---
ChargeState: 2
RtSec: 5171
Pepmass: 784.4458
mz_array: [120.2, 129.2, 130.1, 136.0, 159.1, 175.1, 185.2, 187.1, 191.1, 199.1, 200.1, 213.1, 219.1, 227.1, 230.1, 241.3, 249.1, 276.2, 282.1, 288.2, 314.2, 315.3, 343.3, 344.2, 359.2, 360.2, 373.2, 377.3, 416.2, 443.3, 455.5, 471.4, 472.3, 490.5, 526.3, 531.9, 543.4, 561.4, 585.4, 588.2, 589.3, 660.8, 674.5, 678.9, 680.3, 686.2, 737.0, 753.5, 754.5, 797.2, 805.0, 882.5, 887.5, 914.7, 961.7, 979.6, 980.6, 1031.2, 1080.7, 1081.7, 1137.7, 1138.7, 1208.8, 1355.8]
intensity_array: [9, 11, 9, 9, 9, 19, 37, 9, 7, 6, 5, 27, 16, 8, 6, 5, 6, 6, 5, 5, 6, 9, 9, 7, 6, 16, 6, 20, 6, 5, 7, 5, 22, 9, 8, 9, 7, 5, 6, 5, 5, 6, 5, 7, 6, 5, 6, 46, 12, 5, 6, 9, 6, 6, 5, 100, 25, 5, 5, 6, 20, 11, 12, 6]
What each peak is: 175.1 = y1+, 288.2 = y2+, 472.3 = y4+, 585.4 = y5+, 753.5 = y7+, 377.3 = y7++, 882.5 = y8+, 979.6 = y9+, 490.5 = y9++, 1080.7 = y10+, 1137.7 = y11+, 1208.8 = y12+, 1355.8 = y13+, 213.1 = b2+, 360.2 = b3+, 589.3 = b6+, 961.7 = y9-H2O+, 531.9 = y10-H2O++, 343.3 = b3-NH3+, 185.2 = a2+, 561.4 = a6+, 120.2 = Imm-F, 754.5 = y7+ iso1, 980.6 = y9+ iso1, 1138.7 = y11+ iso1
Assignment: LVFAGTPEPALPSLR
Est. probability: 99%
Molecular formula: C73H118N18O20
Calculated mass: 1566.8770 Da
Precursor mass error: +0.0 ppm
Bond coverage: 11 of 14
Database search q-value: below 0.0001
Organism: Mycolicibacterium smegmatis
Neutral mass: 1566.877 Da
Stretches of unproven order: L1-V2, P9-A10, P12-S13

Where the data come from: The material is from Mycolicibacterium smegmatis. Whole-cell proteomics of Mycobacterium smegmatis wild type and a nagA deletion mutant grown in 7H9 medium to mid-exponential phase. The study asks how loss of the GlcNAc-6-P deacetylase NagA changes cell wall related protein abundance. Conditions of this sample: material: whole cells; medium: Middlebrook 7H9; time: mid-exponential phase (OD600 0.8); genotype: wild type. The digestion used trypsin. Spectra were acquired on Orbitrap Fusion. MS2 resolution: low (0.5 m/z tolerance).